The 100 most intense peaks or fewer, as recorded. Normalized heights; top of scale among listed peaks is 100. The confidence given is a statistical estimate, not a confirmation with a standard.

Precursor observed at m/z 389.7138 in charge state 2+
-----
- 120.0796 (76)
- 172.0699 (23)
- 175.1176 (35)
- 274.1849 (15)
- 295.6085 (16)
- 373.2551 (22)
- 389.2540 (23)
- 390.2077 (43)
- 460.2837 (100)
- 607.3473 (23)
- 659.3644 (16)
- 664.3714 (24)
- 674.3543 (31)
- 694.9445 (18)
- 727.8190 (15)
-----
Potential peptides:
1. NGFSVVR: very strong
Elemental formula: C34H55N11O10
Monoisotopic mass: 777.4133 Da
Mass error: -0.4 ppm
Share of listed intensity explained: 66%
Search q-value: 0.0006
From protein: Methionine aminopeptidase 1 (METAP1, P53582)
Observed mass: 777.413 Da
Residues whose order the peaks leave open: none
Annotated peaks: 175.12 y1; 274.18 y2; 373.26 y3; 460.28 y4; 607.35 y5; 664.37 y6; 172.07 b2; 120.08 imm. F

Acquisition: Proteolysis: trypsin. Precursors were fragmented using HCD; instrument: Orbitrap Exploris 480.